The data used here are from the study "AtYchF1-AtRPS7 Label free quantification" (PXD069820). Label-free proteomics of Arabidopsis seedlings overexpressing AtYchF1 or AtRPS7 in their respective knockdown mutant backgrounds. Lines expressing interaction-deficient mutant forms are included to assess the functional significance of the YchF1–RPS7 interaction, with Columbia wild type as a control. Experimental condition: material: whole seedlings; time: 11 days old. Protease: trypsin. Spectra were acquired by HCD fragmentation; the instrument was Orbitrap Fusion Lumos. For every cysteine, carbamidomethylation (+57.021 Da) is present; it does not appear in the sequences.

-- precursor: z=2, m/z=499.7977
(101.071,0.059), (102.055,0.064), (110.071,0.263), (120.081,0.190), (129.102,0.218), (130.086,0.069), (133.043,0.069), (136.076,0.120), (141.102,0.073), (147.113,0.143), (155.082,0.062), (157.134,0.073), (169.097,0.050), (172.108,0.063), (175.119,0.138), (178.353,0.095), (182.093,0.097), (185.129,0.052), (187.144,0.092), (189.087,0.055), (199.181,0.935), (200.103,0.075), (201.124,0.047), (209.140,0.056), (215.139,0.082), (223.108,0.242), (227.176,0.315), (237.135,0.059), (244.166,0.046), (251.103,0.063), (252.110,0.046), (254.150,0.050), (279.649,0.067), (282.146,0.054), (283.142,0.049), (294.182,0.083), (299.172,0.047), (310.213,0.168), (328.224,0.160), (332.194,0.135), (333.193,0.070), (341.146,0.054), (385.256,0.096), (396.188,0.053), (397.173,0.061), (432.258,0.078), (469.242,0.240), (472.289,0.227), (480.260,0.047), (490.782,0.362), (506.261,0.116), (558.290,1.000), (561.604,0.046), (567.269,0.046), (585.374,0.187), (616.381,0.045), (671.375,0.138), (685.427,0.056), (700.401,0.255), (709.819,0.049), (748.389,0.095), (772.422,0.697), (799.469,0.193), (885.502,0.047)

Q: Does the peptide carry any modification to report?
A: No, none.

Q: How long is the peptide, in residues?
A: 10 residues long.

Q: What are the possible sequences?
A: LITLPEGGKA (near certain, 99%)

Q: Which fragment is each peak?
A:
* 332.194 = y4
* 558.290 = y6
* 279.649 = y6^2
* 671.375 = y7
* 772.422 = y8
* 885.502 = y9
* 227.176 = b2
* 328.224 = b3
* 201.124 = y2-NH3
* 310.213 = b3-H2O
* 199.181 = a2
* 187.144 = internal IT-CO
* 215.139 = internal IT
* 341.146 = internal PEGG
* 469.242 = internal PEGGK
* 102.055 = imm(E)
Looks chimeric with: QAVDISPLR [z=2] - y1 175.119, b2 200.103, b3 299.172, y3 385.256, y4 472.289, y5 585.374, y6 700.401, y7 799.469